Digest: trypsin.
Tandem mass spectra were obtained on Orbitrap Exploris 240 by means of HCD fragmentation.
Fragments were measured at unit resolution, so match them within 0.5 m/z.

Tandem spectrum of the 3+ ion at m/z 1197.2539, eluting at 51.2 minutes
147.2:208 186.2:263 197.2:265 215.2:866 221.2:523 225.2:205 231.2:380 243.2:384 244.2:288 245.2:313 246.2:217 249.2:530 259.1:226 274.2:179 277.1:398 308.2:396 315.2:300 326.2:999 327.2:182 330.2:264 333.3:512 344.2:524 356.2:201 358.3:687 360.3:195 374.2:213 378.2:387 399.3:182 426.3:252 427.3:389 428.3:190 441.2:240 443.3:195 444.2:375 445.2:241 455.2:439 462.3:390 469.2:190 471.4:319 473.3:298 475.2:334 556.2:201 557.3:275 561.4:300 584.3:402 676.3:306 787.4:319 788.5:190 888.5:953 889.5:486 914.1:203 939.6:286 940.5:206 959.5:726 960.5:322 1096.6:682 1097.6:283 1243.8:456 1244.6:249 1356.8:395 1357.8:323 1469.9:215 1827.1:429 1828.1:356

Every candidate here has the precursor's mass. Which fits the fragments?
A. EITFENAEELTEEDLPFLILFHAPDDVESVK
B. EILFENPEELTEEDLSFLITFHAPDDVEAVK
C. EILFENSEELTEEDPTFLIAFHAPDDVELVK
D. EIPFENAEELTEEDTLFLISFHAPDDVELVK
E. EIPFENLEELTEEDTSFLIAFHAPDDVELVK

Candidate A, EITFENAEELTEEDLPFLILFHAPDDVESVK. b and y ions matched in the spectrum: 17 for A, 5 for B, 7 for C, 8 for D and 6 for E.

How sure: very high, 99%
Peak identities:
y1: 147.2
a2: 215.2
b2-H2O: 225.2
b2: 243.2
y2: 246.2
b3-H2O: 326.2
y3: 333.3
b3: 344.2
y4: 462.3
b4-H2O: 473.3
y5: 561.4
y6: 676.3
b7-H2O: 787.4
b7-H2O isotope: 788.5
y8: 888.5
y8 isotope: 889.5
y16^2+: 914.1
y9: 959.5
y9 isotope: 960.5
y10: 1096.6
y10 isotope: 1097.6
y11: 1243.8
y11 isotope: 1244.6
y12: 1356.8
y12 isotope: 1357.8
y13: 1469.9
y16: 1827.1
y16 isotope: 1828.1